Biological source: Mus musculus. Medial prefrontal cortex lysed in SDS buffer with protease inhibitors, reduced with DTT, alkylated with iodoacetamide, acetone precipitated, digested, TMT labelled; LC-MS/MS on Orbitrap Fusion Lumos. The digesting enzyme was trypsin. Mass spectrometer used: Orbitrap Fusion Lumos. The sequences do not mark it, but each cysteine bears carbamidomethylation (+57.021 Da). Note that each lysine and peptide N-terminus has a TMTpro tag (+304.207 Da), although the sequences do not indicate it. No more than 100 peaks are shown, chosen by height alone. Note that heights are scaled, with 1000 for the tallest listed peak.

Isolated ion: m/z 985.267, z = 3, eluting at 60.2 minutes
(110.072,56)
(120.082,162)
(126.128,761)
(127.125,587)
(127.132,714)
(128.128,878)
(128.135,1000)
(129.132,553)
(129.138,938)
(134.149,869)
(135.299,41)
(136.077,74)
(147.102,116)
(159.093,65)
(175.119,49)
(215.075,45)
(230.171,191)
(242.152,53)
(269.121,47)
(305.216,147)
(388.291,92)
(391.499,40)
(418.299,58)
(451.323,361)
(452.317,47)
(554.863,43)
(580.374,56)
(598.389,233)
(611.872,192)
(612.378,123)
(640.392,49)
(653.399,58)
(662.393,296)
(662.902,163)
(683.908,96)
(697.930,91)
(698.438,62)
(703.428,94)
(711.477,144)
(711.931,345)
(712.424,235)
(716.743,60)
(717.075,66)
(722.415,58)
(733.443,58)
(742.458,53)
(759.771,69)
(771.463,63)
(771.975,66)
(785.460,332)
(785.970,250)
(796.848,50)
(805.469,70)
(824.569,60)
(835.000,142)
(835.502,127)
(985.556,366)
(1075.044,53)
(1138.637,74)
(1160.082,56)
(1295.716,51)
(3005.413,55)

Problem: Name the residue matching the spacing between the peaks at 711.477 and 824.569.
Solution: The interval measures 113.092 and matches leucine or isoleucine (L/I), residue mass 113.084.

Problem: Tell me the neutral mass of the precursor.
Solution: 2952.779 Da, where the mass equals 3 times (m/z − 1.00728).

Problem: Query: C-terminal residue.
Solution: Lysine, K.

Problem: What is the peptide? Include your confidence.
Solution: KLEQDTVFVLANYILFK
Estimated confidence: fairly confident, 90%

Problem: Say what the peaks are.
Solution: 128.135 is reporter, 129.138 is reporter, 128.128 is reporter, 134.149 is reporter, 126.128 is reporter, 127.132 is reporter, 127.125 is reporter, 129.132 is reporter, 451.323 is y1, 711.931 is b7++, 785.460 is b8++, 662.393 is b6++, 598.389 is y2, 611.872 is b5++, 120.082 is imm F, 305.216 is tag ion, 711.477 is y3, 835.000 is b9++, 835.502 is b9++ 13C, 612.378 is b5++ 13C, 136.077 is imm Y, 824.569 is y4

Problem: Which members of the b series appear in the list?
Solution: b5, b6, b7, b8 and b9.